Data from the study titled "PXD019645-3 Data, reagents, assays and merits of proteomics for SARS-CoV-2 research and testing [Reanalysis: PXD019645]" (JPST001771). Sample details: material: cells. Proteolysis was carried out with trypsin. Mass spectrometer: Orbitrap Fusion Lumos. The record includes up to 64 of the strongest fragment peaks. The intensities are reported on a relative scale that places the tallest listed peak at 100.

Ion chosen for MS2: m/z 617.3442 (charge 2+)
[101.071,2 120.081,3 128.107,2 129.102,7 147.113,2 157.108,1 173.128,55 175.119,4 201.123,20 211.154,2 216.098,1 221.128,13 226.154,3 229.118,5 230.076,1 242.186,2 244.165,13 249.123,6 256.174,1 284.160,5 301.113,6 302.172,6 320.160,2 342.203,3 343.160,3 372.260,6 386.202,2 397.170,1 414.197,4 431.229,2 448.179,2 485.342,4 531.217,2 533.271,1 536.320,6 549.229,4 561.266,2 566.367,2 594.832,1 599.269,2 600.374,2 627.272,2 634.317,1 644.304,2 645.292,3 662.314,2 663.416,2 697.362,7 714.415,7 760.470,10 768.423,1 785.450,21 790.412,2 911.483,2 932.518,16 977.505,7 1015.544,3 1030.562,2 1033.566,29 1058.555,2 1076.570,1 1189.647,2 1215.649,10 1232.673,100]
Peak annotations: 147.113 y(1)+; 244.165 y(2)+; 372.260 y(3)+; 485.342 y(4)+; 600.374 y(5)+; 714.415 y(6)+; 785.450 y(7)+; 932.518 y(8)+; 1033.566 y(9)+; 201.123 b(2)+; 302.172 b(3)+; 634.317 b(6)+; 129.102 y(1)-H2O+; 226.154 y(2)-H2O+; 768.423 y(7)-NH3+; 284.160 b(3)-H2O+; 431.229 b(4)-H2O+; 173.128 a(2)+; 221.128 int(TF-CO); 230.076 int(ND); 242.186 int(LK); 249.123 int(TF); 301.113 int(AND); 320.160 int(TFA); 343.160 int(NDL); 414.197 int(ANDL); 448.179 int(FAND); 120.081 F immonium
Interpretation: TVTFANDLKPK (firm, 99%)
Mods: none | Precursor error: -2.1 ppm | Intensity explained: 55% | Bond coverage: 9 of 10 | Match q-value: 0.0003 | Measured neutral mass: 1232.674 Da
Apparently also in the isolation window: VEIMPPPPKPK (2+, m/z 616.86): 229.118 b(2)+; 342.203 b(3)+; 566.367 y(5)+; 663.416 y(6)+; 760.470 y(7)+